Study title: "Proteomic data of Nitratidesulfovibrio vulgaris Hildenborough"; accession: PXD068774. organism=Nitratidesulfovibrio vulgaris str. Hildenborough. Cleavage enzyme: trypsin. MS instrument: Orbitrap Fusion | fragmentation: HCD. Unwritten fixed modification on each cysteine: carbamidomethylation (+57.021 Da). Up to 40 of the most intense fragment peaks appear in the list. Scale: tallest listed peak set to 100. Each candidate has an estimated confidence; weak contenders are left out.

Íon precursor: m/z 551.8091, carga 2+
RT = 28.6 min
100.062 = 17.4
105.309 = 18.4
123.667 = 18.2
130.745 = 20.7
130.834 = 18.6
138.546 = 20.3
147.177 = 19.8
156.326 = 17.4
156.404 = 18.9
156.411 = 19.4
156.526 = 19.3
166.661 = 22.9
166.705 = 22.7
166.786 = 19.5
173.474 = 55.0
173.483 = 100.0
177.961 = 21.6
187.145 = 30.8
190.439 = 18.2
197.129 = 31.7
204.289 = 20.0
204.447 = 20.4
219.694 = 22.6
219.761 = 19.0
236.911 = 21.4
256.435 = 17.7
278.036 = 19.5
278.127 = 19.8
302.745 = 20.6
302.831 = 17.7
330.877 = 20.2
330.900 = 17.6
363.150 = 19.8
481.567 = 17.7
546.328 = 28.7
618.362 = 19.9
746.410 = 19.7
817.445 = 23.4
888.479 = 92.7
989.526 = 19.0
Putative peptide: LTAAEAGLTGAK, 0.90
Modifications: none
Theoretical neutral mass: 1101.6030 Da
Matched intensity: 24%
Backbone bonds with an ion: 5 of 11
Taxon: Nitratidesulfovibrio vulgaris
Fragment assignments: 546.328 [y6], 746.410 [y8 +EA], 817.445 [y9 +A], 888.479 [y10 +A], 989.526 [y11 +T], 197.129 [b2-H2O], 187.145 [a2]